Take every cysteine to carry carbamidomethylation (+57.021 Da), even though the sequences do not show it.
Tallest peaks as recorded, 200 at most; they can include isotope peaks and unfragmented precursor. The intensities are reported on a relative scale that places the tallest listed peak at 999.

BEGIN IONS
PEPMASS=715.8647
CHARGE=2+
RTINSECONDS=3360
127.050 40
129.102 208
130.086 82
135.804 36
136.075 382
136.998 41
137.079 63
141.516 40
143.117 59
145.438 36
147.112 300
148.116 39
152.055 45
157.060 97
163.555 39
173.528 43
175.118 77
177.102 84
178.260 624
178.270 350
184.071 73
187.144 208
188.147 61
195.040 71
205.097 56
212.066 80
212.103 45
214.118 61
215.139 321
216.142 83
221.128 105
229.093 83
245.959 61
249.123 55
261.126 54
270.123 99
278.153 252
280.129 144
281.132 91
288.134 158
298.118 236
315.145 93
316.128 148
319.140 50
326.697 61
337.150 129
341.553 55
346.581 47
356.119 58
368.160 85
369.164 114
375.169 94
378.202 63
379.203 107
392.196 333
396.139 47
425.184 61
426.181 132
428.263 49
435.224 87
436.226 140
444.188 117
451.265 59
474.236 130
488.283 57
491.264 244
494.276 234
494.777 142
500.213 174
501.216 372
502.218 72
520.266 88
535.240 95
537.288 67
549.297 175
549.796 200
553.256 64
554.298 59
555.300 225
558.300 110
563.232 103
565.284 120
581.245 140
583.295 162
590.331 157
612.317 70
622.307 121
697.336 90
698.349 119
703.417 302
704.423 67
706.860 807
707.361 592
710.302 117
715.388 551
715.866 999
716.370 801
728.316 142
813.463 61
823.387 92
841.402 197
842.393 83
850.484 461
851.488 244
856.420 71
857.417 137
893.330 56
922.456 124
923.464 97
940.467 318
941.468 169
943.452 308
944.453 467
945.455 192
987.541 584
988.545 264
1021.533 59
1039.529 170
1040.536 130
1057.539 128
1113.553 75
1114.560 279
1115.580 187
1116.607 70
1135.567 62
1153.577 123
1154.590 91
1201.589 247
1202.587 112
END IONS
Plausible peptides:
1) EWQHFLVVNMK, secure, 99%
Formula: C67H99N17O16S
Mass error: -2.0 ppm
Bond coverage: 9 of 10
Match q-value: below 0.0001
Protein match: Phosphatidylethanolamine-binding protein 1 (PEBP1, A0A2I3M4D9)
Position in protein: 83-93
Order taken from the database: E1-W2
Peak labels:
  147.112 y1
  278.153 y2
  392.196 y3
  491.264 y4
  590.331 y5
  703.417 y6
  850.484 y7
  987.541 y8
  494.276 y8(2+)
  558.300 y9(2+)
  316.128 b2
  444.188 b3
  581.245 b4
  728.316 b5
  841.402 b6
  940.467 b7
  1039.529 b8
  520.266 b8(2+)
  1153.577 b9
  129.102 y1-18
  130.086 y1-17
  261.126 y2-17
  375.169 y3-17
  474.236 y4-17
  549.796 y9-17(2+)
  298.118 b2-18
  426.181 b3-18
  563.232 b4-18
  710.302 b5-18
  823.387 b6-18
  922.456 b7-18
  1135.567 b9-18
  288.134 a2
  706.860 precursor-18(2+)
  715.866 precursor(2+)
  214.118 internal-VN
  315.145 internal-WQ
  148.116 y1 13C
  494.777 y8(2+) 13C
  704.423 y6 13C
  707.361 precursor-18(2+) 13C
  716.370 precursor(2+) 13C
  851.488 y7 13C
  923.464 b7-18 13C
  941.468 b7 13C
  988.545 y8 13C
  1040.536 b8 13C
  1154.590 b9 13C

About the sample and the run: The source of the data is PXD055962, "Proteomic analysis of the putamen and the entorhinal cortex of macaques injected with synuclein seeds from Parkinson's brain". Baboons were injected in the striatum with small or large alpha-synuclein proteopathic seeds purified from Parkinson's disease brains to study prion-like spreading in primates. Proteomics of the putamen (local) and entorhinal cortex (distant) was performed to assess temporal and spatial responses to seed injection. The sample: organism: Papio (baboon). The protein sample was treated with trypsin for digestion. Fragmentation was carried out by HCD, with Orbitrap Fusion Lumos as the instrument.